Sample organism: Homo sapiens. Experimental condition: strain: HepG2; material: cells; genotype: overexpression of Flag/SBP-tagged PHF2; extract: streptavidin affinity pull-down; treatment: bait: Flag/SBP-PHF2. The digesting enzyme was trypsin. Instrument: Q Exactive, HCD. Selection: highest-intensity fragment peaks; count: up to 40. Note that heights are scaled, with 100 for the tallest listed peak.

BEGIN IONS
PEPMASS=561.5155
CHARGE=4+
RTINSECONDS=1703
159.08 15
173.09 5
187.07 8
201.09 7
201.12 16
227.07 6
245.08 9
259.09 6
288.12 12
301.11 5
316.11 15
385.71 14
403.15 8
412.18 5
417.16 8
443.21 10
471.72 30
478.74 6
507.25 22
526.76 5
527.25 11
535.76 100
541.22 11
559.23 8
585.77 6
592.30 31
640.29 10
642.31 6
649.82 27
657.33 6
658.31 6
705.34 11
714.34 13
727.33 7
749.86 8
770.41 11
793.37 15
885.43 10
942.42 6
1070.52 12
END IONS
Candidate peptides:
#1 AATGEEVSAEDLGGADLH[Carbamidomethyl]C[Carbamidomethyl]RK 70%
Annotation: 657.33 y4 | 770.41 y5 +L | 385.71 y5^2 | 478.74 y7^2 +AD | 507.25 y8^2 +G | 1070.52 y9 +G | 535.76 y9^2 | 592.30 y10^2 +L | 649.82 y11^2 +D | 714.34 y12^2 +E | 749.86 y13^2 +A | 793.37 y14^2 +S | 559.23 b6 | 658.31 b7 +V | 526.76 y9-H2O^2 | 527.25 y9-NH3^2 | 705.34 y12-H2O^2 | 412.18 b5-H2O | 541.22 b6-H2O | 640.29 b7-H2O | 727.33 b8-H2O | 159.08 internal TG | 173.09 internal AT | 187.07 internal GE | 201.09 internal AE | 227.07 internal ED-H2O | 245.08 internal ED | 259.09 internal EE | 288.12 internal TGE | 301.11 internal GGAD | 316.11 internal GEE | 403.15 internal SAED | 417.16 internal TGEE